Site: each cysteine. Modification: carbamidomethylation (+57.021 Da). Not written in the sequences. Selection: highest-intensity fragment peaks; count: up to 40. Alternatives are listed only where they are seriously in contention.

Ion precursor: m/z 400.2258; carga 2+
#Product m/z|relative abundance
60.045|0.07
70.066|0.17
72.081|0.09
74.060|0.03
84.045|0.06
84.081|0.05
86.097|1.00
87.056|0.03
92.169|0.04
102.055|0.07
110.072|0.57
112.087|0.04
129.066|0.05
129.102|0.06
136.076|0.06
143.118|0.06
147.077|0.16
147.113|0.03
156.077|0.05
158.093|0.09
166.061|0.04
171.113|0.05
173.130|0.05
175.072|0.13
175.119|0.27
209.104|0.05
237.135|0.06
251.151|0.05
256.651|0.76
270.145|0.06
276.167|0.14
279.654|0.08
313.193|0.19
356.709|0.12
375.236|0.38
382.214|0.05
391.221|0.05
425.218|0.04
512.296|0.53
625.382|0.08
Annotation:
- 175.119: y1
- 276.167: y2
- 375.236: y3
- 512.296: y4
- 256.651: y4 2+
- 625.382: y5
- 313.193: y5 2+
- 356.709: y6 2+
- 175.072: b2
- 425.218: b4
- 158.093: y1-NH3
- 270.145: b3-H2O
- 60.045: a1
- 147.077: a2
- 391.221: precursor-H2O 2+
- 237.135: int(HV)
- 251.151: int(IH)
- 72.081: Imm-V
- 74.060: Imm-T
- 86.097: Imm-L/I
- 110.072: Imm-H
- 112.087: Imm-R-NH3
Top hit: SSIHVTR (firm, 99%)
PTMs: none | Formula: C33H58N12O11 | Calculated monoisotopic mass: 798.4348 Da | Matched intensity: 82% | Bonds covered: 6 of 6 | Source protein: Sideroflexin-3 (Sfxn3, Q91V61) | Location: 290-296 | Observed mass: 798.437 Da

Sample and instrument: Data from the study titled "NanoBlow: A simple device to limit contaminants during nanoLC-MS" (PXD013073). The sample under study is from Mus musculus. Conditions of this sample: material: brain tryptic digest; dose: 100 ng peptide injected. The peptides come from proteins digested with trypsin. Fragmentation by HCD; spectra measured on Q Exactive.